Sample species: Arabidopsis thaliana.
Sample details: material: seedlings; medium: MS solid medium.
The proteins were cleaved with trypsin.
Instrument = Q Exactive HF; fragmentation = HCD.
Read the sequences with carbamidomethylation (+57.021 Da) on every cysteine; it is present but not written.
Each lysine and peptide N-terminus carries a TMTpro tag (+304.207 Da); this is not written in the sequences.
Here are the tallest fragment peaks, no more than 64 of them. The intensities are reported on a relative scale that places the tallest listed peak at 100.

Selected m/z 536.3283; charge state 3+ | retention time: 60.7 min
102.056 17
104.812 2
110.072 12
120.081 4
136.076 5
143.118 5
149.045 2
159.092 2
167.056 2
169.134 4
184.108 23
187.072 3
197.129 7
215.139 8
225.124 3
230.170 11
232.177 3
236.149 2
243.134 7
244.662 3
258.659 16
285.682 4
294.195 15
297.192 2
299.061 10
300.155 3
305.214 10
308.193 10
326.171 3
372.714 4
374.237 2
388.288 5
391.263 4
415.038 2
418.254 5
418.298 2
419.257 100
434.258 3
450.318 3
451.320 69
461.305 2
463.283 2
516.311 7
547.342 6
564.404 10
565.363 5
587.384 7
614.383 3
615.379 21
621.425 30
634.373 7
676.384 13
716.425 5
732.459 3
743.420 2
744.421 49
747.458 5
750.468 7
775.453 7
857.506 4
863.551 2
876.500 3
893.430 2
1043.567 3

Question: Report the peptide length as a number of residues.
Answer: 9 residues in total.

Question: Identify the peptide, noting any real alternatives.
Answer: NPVELEGIK - almost certain

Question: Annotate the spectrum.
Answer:
mz,ion
451.320,y1
564.404,y2
621.425,y3
750.468,y4
863.551,y5
419.257,b1
516.311,b2
615.379,b3
744.421,b4
857.506,b5
1043.567,b7
732.459,y4-H2O
391.263,a1
587.384,a3
716.425,a4
169.134,internal PV-CO
187.072,internal EG
197.129,internal PV
215.139,internal EL-CO
225.124,internal EL-H2O
243.134,internal EL
300.155,internal LEG
326.171,internal PVE
102.056,immonium E
305.214,cleaved tag

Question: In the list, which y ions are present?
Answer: y1, y2, y3, y4 and y5.

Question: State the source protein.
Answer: Aminopeptidase P1 (APP1, F4JQH3), residues 327 to 335.

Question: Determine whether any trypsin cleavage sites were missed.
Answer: The peptide contains none.